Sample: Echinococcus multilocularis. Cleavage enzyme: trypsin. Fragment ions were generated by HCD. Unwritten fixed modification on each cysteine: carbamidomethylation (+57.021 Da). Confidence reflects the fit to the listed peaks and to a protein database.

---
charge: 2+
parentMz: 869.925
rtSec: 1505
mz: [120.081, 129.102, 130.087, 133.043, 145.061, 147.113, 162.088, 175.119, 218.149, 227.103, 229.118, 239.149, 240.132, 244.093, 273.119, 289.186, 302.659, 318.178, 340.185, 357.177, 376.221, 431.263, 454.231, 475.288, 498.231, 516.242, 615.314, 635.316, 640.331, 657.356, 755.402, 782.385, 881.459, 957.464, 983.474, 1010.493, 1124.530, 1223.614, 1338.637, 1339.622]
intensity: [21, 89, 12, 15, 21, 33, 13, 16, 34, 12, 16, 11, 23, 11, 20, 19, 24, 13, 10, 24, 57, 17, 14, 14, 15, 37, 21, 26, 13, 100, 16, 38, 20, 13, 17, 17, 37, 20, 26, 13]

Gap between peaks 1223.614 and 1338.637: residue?
The gap comes to 115.023. The residue that fits is aspartate (D), residue mass 115.027.

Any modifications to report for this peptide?
No, nothing to report.

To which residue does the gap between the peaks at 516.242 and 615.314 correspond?
Measured gap 99.072 versus residue mass 99.068: a match to valine (V).

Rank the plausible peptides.
SGQKDVNEVFCVSAAK
Estimated probability: 99%

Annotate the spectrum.
120.081 imm(F)
129.102 y1-18
130.087 y1-17
133.043 imm(C(cam))
145.061 b2
147.113 y1
218.149 y2
229.118 EV internal
244.093 NE internal
273.119 b3
289.186 y3
376.221 y4
475.288 y5
498.231 b5-18
516.242 b5
615.314 b6
635.316 y6
782.385 y7
881.459 y8
957.464 b9
1010.493 y9
1124.530 y10
1223.614 y11
1338.637 y12

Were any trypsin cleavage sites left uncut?
Missed sites: 1, after K4.